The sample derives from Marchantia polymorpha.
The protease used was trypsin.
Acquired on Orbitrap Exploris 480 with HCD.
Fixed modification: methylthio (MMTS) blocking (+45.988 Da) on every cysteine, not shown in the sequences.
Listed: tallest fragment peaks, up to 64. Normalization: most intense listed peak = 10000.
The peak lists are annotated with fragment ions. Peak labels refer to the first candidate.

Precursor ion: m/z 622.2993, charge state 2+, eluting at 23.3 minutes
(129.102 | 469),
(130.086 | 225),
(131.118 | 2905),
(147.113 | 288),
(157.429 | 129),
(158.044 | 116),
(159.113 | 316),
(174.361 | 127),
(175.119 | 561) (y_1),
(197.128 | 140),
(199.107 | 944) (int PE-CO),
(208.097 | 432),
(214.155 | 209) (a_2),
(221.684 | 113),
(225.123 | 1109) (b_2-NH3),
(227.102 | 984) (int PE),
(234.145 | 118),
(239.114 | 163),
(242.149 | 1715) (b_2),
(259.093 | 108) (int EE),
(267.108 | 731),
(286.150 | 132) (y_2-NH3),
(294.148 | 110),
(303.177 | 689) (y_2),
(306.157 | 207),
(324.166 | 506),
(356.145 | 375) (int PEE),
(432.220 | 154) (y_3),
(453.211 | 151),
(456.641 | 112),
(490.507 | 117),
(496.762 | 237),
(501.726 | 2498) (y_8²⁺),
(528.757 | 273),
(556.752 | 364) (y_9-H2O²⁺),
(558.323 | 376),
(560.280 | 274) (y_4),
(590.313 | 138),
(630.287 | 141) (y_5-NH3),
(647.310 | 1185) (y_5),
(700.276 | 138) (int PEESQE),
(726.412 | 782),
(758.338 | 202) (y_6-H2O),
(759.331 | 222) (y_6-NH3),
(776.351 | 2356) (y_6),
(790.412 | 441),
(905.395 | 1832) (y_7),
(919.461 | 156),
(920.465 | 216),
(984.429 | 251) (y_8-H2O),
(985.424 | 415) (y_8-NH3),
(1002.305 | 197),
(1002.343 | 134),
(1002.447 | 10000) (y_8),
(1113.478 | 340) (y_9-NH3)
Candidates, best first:
* LQPEESQEQR [99%]
Mods: none | Theoretical neutral mass: 1242.5840 Da | Explained intensity: 72% | Bonds covered: 8 of 9 | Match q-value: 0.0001 | Order not fixed by the main ion series: L1-Q2